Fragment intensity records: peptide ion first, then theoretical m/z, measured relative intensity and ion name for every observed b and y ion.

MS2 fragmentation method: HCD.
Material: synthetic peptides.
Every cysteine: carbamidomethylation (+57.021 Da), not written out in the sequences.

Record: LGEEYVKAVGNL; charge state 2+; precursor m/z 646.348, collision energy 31
132.102 / 33 "y1" | 171.113 / 93 "b2" |
246.145 / 27 "y2" | 300.155 / 72 "b3" |
303.166 / 31 "y3" | 402.235 / 5 "y4" |
429.198 / 46 "b4" | 473.272 / 11 "y5" |
495.269 / 6 "b9^2" | 580.801 / 13 "b11^2" |
592.261 / 23 "b5" | 601.367 / 100 "y6" |
691.330 / 35 "b6" | 700.435 / 87 "y7" |
819.425 / 18 "b7" | 863.499 / 77 "y8" |
890.462 / 41 "b8" | 989.530 / 58 "b9" |
992.541 / 49 "y9" | 1046.552 / 23 "b10" |
1121.584 / 10 "y10" | 1160.595 / 18 "b11" |
1178.605 / 53 "y11"

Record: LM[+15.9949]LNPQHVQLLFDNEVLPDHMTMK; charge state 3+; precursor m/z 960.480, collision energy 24
261.127 / 12 "b2" | 595.821 / 38 "b10^2" |
652.363 / 25 "b11^2" | 788.860 / 12 "y13^2" |
859.380 / 100 "y7" | 904.954 / 50 "b15^2" |
954.488 / 75 "b16^2" | 972.464 / 62 "y8" |
1071.533 / 38 "y9" | 1190.635 / 12 "b10" |
1196.593 / 62 "y20^2" | 1200.575 / 12 "y10" |
1253.615 / 12 "y21^2" | 1303.719 / 25 "b11" |
1310.156 / 25 "y22^2"

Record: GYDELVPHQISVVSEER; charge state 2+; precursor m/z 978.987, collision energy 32
175.119 / 4 "y1" | 221.092 / 3 "b2" |
304.162 / 6 "y2" | 336.119 / 11 "b3" |
465.162 / 15 "b4" | 520.236 / 5 "y4" |
578.246 / 14 "b5" | 592.307 / 13 "y10^2" |
619.305 / 4 "y5" | 640.833 / 31 "y11^2" |
677.314 / 4 "b6" | 690.367 / 4 "y12^2" |
718.373 / 2 "y6" | 805.405 / 11 "y7" |
811.431 / 2 "y14^2" | 911.426 / 1 "b8" |
918.489 / 10 "y8" | 1039.484 / 2 "b9" |
1046.548 / 16 "y9" | 1183.607 / 6 "y10" |
1280.659 / 100 "y11" | 1379.728 / 8 "y12" |
1492.812 / 2 "y13"

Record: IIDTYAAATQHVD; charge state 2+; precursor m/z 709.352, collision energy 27
134.045 / 3 "y1" | 227.175 / 38 "b2" |
233.113 / 5 "y2" | 342.202 / 25 "b3" |
370.172 / 18 "y3" | 443.250 / 20 "b4" |
498.231 / 8 "y4" | 599.278 / 26 "y5" |
606.313 / 11 "b5" | 642.833 / 9 "b12^2" |
670.315 / 28 "y6" | 677.350 / 11 "b6" |
741.353 / 42 "y7" | 812.390 / 74 "y8" |
975.453 / 38 "y9" | 1076.501 / 25 "y10" |
1191.528 / 100 "y11" | 1304.612 / 6 "y12"

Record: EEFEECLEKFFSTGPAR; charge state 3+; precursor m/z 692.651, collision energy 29
172.108 / 2 "y3^2" | 175.119 / 8 "y1" |
251.143 / 2 "y5^2" | 259.092 / 30 "b2" |
294.659 / 3 "y6^2" | 343.209 / 13 "y3" |
368.193 / 2 "y7^2" | 400.230 / 30 "y4" |
406.161 / 11 "b3" | 501.278 / 35 "y5" |
505.775 / 13 "y9^2" | 535.203 / 1 "b4" |
570.296 / 12 "y10^2" | 588.310 / 89 "y6" |
626.838 / 13 "y11^2" | 706.853 / 52 "y12^2" |
735.378 / 40 "y7" | 771.375 / 67 "y13^2" |
835.896 / 51 "y14^2" | 882.447 / 33 "y8" |
909.430 / 100 "y15^2" | 973.951 / 6 "y16^2" |
1010.542 / 10 "y9" | 1139.584 / 7 "y10" |
1252.668 / 3 "y11" | 1341.567 / 3 "b10"

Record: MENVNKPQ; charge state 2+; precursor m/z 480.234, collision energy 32
147.076 / 11 "y1" | 244.129 / 100 "y2" |
261.090 / 50 "b2" | 372.224 / 29 "y3" |
375.133 / 25 "b3" | 486.267 / 48 "y4" |
585.336 / 16 "y5" | 699.378 / 52 "y6" |
828.421 / 18 "y7"

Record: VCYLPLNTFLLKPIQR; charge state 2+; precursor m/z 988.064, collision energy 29
260.106 / 34 "b2" | 423.170 / 73 "b3" |
513.314 / 41 "y4" | 536.254 / 4 "b4" |
641.409 / 16 "y5" | 720.440 / 74 "y12^2" |
754.493 / 12 "y6" | 776.982 / 15 "y13^2" |
858.514 / 7 "y14^2" | 938.529 / 6 "y15^2" |
1014.646 / 6 "y8" | 1115.693 / 15 "y9" |
1229.736 / 7 "y10" | 1439.873 / 100 "y12"

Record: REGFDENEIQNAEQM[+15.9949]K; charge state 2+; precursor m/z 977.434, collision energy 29
147.113 / 11 "y1" | 294.148 / 56 "y2" |
422.207 / 22 "y3" | 551.249 / 22 "y4" |
605.268 / 89 "b5" | 622.286 / 22 "y5" |
702.313 / 33 "b12^2" | 734.310 / 22 "b6" |
736.329 / 22 "y6" | 766.834 / 11 "b13^2" |
848.353 / 22 "b7" | 864.388 / 22 "y7" |
1090.480 / 78 "b9" | 1218.539 / 78 "b10" |
1332.582 / 44 "b11" | 1349.600 / 22 "y11" |
1403.619 / 56 "b12" | 1532.661 / 100 "b13" |
1660.720 / 44 "b14"

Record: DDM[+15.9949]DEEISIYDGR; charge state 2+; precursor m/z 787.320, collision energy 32
175.119 / 4 "y1" | 231.061 / 4 "b2" |
232.140 / 46 "y2" | 347.167 / 15 "y3" |
378.097 / 21 "b3" | 493.124 / 15 "b4" |
510.231 / 44 "y4" | 622.166 / 10 "b5" |
623.315 / 19 "y5" | 710.347 / 100 "y6" |
751.209 / 12 "b6" | 823.431 / 49 "y7" |
864.293 / 2 "b7" | 952.473 / 43 "y8" |
1081.516 / 19 "y9" | 1196.543 / 25 "y10"

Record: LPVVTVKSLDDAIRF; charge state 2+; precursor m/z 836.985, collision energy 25
166.086 / 3 "y1" | 211.144 / 20 "b2" |
310.213 / 34 "b3" | 322.187 / 10 "y2" |
409.281 / 38 "b4" | 435.271 / 3 "y3" |
506.309 / 45 "y4" | 510.329 / 30 "b5" |
532.790 / 4 "y9^2" | 609.397 / 39 "b6" |
621.336 / 57 "y5" | 632.848 / 18 "y11^2" |
682.383 / 47 "y12^2" | 731.917 / 18 "y13^2" |
736.362 / 19 "y6" | 737.492 / 34 "b7" |
754.446 / 41 "b14^2" | 780.443 / 100 "y14^2" |
824.524 / 13 "b8" | 849.446 / 20 "y7" |
936.479 / 99 "y8" | 1052.635 / 36 "b10" |
1064.573 / 87 "y9" | 1163.642 / 34 "y10" |
1167.662 / 22 "b11" | 1238.699 / 3 "b12" |
1264.690 / 54 "y11" | 1351.783 / 7 "b13" |
1363.758 / 15 "y12" | 1462.826 / 9 "y13"

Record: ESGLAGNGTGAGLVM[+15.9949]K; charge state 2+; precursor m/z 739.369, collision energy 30
147.113 / 12 "y1" | 217.082 / 7 "b2" |
274.103 / 57 "b3" | 294.148 / 52 "y2" |
387.187 / 16 "b4" | 393.217 / 33 "y3" |
458.225 / 11 "b5" | 506.301 / 9 "y4" |
515.246 / 4 "b6" | 546.279 / 5 "y12^2" |
563.322 / 34 "y5" | 602.821 / 1 "y13^2" |
629.289 / 2 "b7" | 634.359 / 13 "y6" |
691.381 / 45 "y7" | 792.428 / 19 "y8" |
849.450 / 52 "y9" | 963.493 / 26 "y10" |
1020.514 / 100 "y11" | 1091.551 / 74 "y12" |
1261.657 / 3 "y14"

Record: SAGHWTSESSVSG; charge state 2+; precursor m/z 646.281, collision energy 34
159.076 / 7 "b2" | 163.071 / 100 "y2" |
262.140 / 7 "y3" | 353.157 / 36 "b4" |
364.162 / 5 "b7^2" | 428.683 / 14 "b8^2" |
472.199 / 6 "b9^2" | 539.236 / 36 "b5" |
640.284 / 34 "b6" | 727.316 / 17 "b7" |
856.358 / 31 "b8" | 943.390 / 15 "b9" |
1030.422 / 28 "b10" | 1129.491 / 6 "b11"

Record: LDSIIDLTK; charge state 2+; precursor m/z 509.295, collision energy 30
147.113 / 5 "y1" | 229.118 / 54 "b2" |
248.160 / 12 "y2" | 316.150 / 19 "b3" |
361.245 / 15 "y3" | 429.234 / 11 "b4" |
476.271 / 22 "y4" | 542.318 / 4 "b5" |
589.356 / 68 "y5" | 657.345 / 2 "b6" |
702.440 / 17 "y6" | 789.472 / 100 "y7" |
904.499 / 59 "y8"